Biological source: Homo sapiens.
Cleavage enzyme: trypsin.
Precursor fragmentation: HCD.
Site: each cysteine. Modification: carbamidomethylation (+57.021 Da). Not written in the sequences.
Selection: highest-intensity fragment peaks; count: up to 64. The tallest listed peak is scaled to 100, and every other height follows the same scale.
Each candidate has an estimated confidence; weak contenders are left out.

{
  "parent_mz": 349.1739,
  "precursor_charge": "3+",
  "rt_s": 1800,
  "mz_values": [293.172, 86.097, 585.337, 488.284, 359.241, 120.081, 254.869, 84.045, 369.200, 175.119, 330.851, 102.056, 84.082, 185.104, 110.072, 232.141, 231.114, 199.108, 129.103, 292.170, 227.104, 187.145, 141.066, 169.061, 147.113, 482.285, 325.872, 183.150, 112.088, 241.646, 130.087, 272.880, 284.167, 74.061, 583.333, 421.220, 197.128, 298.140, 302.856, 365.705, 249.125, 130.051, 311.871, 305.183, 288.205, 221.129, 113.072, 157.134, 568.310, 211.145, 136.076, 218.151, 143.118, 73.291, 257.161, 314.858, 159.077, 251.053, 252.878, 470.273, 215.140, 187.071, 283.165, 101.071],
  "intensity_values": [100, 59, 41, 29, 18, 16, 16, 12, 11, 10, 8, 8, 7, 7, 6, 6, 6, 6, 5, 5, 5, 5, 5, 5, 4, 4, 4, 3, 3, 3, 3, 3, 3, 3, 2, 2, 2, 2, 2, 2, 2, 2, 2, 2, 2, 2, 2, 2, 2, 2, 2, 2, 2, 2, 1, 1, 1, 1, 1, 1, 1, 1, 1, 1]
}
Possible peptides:
1) EGEFTLHGR - 0.99
PTMs: none
Elemental formula: C45H68N14O15
Monoisotopic mass: 1044.4989 Da
Intensity explained: 35%
Bonds covered: 7 of 8
Protein match: Non-structural maintenance of chromosomes element 1 homolog (NSMCE1, Q8WV22)
Protein positions: 163-171
Taxon: Homo sapiens
Fragment matches:
imm. L/I: 86.097
imm. F: 120.081
imm. E-H2O: 84.045
y3: 369.200
y1: 175.119
a1: 102.056
y3++: 185.104
imm. H: 110.072
y2: 232.141
y5++: 292.170
b2-H2O: 169.061
y4: 482.285
imm. R-NH3: 112.088
y4++: 241.646
imm. T: 74.061
y5: 583.333
y7-H2O++: 421.220
y6++: 365.705
a2: 159.077
b2: 187.071
y5-H2O++: 283.165